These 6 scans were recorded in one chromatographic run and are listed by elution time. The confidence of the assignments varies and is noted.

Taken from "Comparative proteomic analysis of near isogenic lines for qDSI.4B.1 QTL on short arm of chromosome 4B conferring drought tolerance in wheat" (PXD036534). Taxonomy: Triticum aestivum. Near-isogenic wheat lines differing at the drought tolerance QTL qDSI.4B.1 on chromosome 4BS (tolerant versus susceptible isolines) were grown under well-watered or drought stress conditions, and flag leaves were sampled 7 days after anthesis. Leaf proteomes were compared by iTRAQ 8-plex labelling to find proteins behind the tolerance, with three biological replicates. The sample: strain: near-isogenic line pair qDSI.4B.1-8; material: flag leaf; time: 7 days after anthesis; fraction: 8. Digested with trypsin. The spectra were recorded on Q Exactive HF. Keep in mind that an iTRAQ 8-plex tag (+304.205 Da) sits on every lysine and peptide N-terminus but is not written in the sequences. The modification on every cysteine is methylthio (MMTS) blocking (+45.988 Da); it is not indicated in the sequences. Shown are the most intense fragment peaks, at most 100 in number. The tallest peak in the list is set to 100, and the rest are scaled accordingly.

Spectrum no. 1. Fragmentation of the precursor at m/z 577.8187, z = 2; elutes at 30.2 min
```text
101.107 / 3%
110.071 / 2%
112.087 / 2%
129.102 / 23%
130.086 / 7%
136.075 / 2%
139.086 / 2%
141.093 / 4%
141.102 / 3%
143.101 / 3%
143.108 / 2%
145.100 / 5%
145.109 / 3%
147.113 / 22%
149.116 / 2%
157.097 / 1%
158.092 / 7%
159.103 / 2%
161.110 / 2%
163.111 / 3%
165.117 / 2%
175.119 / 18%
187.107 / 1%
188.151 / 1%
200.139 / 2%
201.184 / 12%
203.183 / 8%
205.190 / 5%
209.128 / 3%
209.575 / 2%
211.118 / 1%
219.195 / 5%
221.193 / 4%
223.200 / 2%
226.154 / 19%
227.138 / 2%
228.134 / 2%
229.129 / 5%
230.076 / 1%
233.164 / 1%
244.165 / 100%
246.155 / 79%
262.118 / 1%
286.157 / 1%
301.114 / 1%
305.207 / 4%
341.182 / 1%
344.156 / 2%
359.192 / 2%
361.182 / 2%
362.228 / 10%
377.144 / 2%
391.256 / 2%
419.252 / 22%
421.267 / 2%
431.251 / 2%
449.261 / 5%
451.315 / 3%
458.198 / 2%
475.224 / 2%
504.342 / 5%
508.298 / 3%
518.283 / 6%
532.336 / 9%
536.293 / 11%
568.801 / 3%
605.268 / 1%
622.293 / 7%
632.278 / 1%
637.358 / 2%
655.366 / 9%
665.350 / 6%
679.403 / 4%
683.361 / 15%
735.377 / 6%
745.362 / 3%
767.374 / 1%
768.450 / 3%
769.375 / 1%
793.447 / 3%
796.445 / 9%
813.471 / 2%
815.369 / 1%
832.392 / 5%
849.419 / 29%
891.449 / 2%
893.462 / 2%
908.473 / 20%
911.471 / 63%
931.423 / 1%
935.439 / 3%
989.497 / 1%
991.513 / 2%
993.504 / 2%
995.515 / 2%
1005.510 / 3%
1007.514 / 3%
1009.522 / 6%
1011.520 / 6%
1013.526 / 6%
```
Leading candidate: NIFNDAR as its M+1 isotope - secure, 99%
Annotated peaks: 246.155 = y2+ | 419.252 = b1+ | 908.473 = b5+ | 175.119 = y1+ | 532.336 = b2+ | 158.092 = y1-NH3+ | 622.293 = y5+ | 735.377 = y6+ | 229.129 = y2-NH3+ | 504.342 = a2+ | 679.403 = b3+ | 568.801 = precursor-NH3++ | 793.447 = b4+ | 475.224 = y4+ | 377.144 = internal FND | 891.449 = b5-NH3+ | 112.087 = imm R-NH3 | 344.156 = y3-NH3+ | 359.192 = y6-H2O++ | 458.198 = y4-NH3+ | 361.182 = y3+ | 391.256 = a1+ | 605.268 = y5-NH3+ | 301.114 = internal NDA

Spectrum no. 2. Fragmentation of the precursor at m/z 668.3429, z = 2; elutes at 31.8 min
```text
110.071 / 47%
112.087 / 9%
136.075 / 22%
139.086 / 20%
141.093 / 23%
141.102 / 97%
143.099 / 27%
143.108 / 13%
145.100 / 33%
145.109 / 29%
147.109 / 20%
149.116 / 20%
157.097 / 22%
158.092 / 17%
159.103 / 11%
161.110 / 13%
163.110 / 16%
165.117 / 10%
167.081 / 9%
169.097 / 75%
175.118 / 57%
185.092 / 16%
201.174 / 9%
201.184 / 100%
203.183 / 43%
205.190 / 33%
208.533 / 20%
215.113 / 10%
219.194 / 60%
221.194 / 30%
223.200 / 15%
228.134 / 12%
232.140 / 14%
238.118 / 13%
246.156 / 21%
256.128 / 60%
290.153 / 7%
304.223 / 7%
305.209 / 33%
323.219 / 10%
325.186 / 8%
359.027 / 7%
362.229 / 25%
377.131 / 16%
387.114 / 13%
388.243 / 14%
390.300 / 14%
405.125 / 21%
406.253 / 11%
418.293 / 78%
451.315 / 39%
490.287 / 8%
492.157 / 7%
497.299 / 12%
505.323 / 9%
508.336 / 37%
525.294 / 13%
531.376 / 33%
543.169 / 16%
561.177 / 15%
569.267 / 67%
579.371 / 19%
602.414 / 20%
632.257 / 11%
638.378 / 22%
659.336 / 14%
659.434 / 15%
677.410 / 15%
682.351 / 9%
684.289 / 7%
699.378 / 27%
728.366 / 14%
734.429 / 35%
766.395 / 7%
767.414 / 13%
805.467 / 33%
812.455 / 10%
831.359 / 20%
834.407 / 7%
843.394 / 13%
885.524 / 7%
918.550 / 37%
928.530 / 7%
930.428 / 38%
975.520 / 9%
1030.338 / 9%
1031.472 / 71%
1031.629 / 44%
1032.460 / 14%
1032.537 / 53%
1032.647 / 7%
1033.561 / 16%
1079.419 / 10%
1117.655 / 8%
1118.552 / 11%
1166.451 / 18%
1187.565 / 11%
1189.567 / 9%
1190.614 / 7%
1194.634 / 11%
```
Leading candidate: TVFDSSYGR - probable, 85%
Annotated peaks: 569.267 = y5+ | 175.118 = y1+ | 930.428 = y8+ | 305.209 = tag ion | 136.075 = imm Y | 831.359 = y7+ | 158.092 = y1-NH3+ | 659.336 = precursor-H2O++ | 232.140 = y2+ | 767.414 = b4+ | 406.253 = b1+ | 215.113 = y2-NH3+ | 112.087 = imm R-NH3 | 505.323 = b2+ | 684.289 = y6+

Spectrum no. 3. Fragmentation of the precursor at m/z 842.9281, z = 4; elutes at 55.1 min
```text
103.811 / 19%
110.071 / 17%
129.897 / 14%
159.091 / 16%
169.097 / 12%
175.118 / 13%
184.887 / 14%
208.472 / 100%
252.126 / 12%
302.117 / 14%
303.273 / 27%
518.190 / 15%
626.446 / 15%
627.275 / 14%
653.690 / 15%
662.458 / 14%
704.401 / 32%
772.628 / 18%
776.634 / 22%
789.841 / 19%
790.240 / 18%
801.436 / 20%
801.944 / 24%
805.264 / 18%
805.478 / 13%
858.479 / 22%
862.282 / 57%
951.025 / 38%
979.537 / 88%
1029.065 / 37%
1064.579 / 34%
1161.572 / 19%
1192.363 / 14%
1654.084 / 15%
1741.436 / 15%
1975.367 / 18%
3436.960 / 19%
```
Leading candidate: AGSM(+15.99)DN(+0.98)GDGIAVGWLGHPVFRDKEGR as its M+2 isotope - probable, 85%
Annotated peaks: 979.537 = y14++ | 951.025 = y13++ | 1029.065 = y15++ | 1064.579 = y16++ | 704.401 = y9++ | 801.944 = y11++ isotope | 801.436 = y11++ | 110.071 = imm H | 159.091 = imm W | 175.118 = y1+

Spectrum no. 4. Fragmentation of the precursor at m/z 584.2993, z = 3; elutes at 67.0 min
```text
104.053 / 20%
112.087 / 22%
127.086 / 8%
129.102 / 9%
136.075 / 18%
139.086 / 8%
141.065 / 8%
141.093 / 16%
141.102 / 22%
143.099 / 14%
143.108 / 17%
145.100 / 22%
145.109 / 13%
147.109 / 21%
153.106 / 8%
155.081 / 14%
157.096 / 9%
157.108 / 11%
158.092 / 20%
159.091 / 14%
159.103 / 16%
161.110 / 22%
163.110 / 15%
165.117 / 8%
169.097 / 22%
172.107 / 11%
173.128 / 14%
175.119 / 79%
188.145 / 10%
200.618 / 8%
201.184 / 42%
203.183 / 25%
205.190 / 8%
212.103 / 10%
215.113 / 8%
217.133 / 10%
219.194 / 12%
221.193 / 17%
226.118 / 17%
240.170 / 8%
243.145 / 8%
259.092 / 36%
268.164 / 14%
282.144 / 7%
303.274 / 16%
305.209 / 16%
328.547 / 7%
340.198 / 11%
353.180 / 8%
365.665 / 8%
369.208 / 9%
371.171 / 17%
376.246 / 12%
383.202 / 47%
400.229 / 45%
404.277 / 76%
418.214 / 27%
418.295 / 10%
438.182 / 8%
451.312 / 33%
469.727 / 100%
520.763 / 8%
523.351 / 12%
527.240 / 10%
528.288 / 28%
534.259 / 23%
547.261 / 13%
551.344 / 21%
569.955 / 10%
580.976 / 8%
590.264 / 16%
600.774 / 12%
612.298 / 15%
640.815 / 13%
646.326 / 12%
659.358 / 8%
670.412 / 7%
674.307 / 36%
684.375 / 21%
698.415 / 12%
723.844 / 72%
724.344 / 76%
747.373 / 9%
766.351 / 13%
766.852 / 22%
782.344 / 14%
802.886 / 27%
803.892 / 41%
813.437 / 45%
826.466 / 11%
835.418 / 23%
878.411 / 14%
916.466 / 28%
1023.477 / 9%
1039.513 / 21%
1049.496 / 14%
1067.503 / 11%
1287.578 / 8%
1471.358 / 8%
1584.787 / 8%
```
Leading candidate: VFFDMTVGGAPAGR with a sodium ion in place of a proton (+21.982 Da); the site is not settled - probable, 90%
Annotated peaks: 175.119 = y1+ | 404.277 = b1+ | 383.202 = y4-NH3+ | 400.229 = y4+ | 674.307 = y13++ | 528.288 = y6+ | 916.466 = y10+ | 835.418 = b4+ | 112.087 = imm R-NH3 | 1039.513 = a6+ | 551.344 = b2+ | 684.375 = y8+ | 104.053 = imm M | 158.092 = y1-NH3+ | 226.118 = internal GAP | 305.209 = tag ion | 1049.496 = b6-H2O+ | 600.774 = y12++ | 698.415 = b3+ | 523.351 = a2+ | 1067.503 = b6+ | 157.108 = y1-H2O+ | 527.240 = y11++ | 200.618 = y4++ | 215.113 = y2-NH3+ | 670.412 = a3+

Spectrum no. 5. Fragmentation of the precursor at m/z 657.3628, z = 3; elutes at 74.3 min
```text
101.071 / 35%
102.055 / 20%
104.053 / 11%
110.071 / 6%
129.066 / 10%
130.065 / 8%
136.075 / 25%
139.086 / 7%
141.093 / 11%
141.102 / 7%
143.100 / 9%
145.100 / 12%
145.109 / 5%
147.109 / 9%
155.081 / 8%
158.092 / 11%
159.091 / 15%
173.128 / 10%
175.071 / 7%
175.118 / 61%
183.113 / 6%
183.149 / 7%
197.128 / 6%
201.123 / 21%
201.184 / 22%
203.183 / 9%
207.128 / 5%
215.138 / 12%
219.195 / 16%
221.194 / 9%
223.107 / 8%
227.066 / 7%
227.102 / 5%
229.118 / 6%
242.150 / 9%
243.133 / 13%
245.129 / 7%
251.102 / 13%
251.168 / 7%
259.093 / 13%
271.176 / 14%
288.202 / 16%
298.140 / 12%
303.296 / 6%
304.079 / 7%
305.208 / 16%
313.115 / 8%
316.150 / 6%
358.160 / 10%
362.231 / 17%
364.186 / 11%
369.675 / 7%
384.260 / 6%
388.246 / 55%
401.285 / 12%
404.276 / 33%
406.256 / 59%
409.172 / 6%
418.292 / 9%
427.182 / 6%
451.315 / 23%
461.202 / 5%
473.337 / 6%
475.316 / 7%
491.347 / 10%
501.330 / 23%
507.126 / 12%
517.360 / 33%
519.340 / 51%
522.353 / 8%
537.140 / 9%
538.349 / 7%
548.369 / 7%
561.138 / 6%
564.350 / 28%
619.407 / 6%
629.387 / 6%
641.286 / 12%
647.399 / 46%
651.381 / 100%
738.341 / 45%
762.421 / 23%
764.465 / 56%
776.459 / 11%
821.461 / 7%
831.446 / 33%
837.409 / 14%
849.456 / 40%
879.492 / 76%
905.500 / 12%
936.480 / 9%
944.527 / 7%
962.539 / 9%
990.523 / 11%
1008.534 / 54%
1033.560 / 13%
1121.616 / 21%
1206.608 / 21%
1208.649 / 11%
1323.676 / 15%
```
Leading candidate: TIQN(+0.98)SLEDISYLLR - secure, 99%
Annotated peaks: 651.381 = y5+ | 879.492 = y7+ | 175.118 = y1+ | 406.256 = b1+ | 764.465 = y6+ | 1008.534 = y8+ | 519.340 = b2+ | 647.399 = b3+ | 849.456 = b5+ | 101.071 = imm Q | 831.446 = b5-H2O+ | 564.350 = y4+ | 136.075 = imm Y | 501.330 = b2-H2O+ | 762.421 = b4+ | 1121.616 = y9+ | 1206.608 = b8+ | 201.123 = internal SL | 102.055 = imm E | 288.202 = y2+ | 1323.676 = y11+ | 271.176 = y2-NH3+ | 243.133 = internal LE | 251.102 = internal SY | 401.285 = y3+ | 215.138 = internal LE-CO | 298.140 = internal N(+0.98)SL-H2O | 364.186 = internal ISY | 990.523 = y8-H2O+ | 158.092 = y1-NH3+ | 1208.649 = y10+ | 491.347 = a2+ | 358.160 = internal LED | 173.128 = internal SL-CO | 962.539 = b6+ | 242.150 = internal IQ | 223.107 = internal SY-CO | 944.527 = b6-H2O+ | 821.461 = a5+ | 619.407 = a3+ | 384.260 = y3-NH3+ | 229.118 = internal DI | 316.150 = internal N(+0.98)SL | 183.113 = internal SL-H2O | 629.387 = b3-H2O+

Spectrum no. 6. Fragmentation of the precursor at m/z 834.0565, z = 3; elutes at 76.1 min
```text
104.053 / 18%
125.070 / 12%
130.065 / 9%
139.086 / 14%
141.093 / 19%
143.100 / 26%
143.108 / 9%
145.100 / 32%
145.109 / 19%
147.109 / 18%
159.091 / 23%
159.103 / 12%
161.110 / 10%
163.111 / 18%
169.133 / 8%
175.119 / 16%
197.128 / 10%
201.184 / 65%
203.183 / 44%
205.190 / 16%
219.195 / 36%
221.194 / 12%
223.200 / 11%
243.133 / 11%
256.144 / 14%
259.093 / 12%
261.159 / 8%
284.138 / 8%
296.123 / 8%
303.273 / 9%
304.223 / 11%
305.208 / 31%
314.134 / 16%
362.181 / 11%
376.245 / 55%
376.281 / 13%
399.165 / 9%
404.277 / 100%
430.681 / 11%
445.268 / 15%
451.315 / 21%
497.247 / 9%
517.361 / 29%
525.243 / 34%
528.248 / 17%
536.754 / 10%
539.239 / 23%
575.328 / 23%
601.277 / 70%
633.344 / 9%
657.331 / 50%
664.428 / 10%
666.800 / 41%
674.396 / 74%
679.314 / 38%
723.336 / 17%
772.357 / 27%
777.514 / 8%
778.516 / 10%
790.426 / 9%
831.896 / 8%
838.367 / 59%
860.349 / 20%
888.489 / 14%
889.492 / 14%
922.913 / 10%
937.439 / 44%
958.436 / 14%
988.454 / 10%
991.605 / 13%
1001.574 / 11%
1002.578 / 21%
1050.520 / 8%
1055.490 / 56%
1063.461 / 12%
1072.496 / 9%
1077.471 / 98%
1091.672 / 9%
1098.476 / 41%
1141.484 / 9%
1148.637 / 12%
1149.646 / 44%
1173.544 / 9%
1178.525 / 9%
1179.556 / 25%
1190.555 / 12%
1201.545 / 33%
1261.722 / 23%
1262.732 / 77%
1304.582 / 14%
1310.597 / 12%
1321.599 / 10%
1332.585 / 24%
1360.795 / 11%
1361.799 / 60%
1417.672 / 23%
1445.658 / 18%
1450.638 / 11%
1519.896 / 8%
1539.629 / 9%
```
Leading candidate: unidentified